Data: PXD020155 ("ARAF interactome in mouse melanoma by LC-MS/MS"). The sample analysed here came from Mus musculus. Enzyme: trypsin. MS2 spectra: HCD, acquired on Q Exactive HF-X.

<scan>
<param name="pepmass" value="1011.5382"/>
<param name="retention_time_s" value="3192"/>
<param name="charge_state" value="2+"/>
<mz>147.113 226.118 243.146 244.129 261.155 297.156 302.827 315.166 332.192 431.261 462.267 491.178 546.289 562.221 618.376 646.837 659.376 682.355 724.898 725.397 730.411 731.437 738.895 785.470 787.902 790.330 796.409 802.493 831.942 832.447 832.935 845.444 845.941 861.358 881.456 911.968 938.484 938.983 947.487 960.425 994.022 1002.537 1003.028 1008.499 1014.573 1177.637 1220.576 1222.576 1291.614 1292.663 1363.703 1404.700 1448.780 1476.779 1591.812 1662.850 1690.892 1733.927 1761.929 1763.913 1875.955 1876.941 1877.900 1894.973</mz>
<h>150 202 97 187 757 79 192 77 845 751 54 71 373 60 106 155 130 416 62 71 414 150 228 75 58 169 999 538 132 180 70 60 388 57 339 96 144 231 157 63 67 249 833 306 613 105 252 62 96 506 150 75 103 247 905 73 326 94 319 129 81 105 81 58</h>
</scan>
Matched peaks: 147.113 (y1), 261.155 (y2), 332.192 (y3), 431.261 (y4), 546.289 (y5), 659.376 (y6), 730.411 (y7), 845.444 (y8), 1008.499 (y9), 1220.576 (y11), 1291.614 (y12), 1404.700 (y13), 911.968 (y16 2+), 947.487 (y17 2+), 462.267 (b4), 618.376 (b5), 802.493 (b7), 1014.573 (b9), 1177.637 (b10), 1292.663 (b11), 646.837 (b11 2+), 1363.703 (b12), 682.355 (b12 2+), 1476.779 (b13), 738.895 (b13 2+), 1591.812 (b14), 796.409 (b14 2+), 1690.892 (b15), 845.941 (b15 2+), 1761.929 (b16), 881.456 (b16 2+), 1875.955 (b17), 938.484 (b17 2+), 243.146 (y2-H2O), 244.129 (y2-NH3), 315.166 (y3-NH3), 1876.941 (y17-NH3), 938.983 (y17-NH3 2+), 785.470 (b7-NH3), 787.902 (b14-NH3 2+), 1448.780 (a13), 1733.927 (a16), 1002.537 (parent-H2O 2+), 1003.028 (parent-NH3 2+), 491.178 (PDYD internal)
Best candidate: KAYVRLAPDYDALDVANK, probability 99%
Modifications: none; Molecular formula: C91H144N24O28; Calculated monoisotopic mass: 2021.0582 Da; Mass error: +1.8 ppm; Explained intensity: 87%; From protein: Large ribosomal subunit protein uL23 (Rpl23a, P62751); Residues: 135-152; Measured neutral mass: 2021.062 Da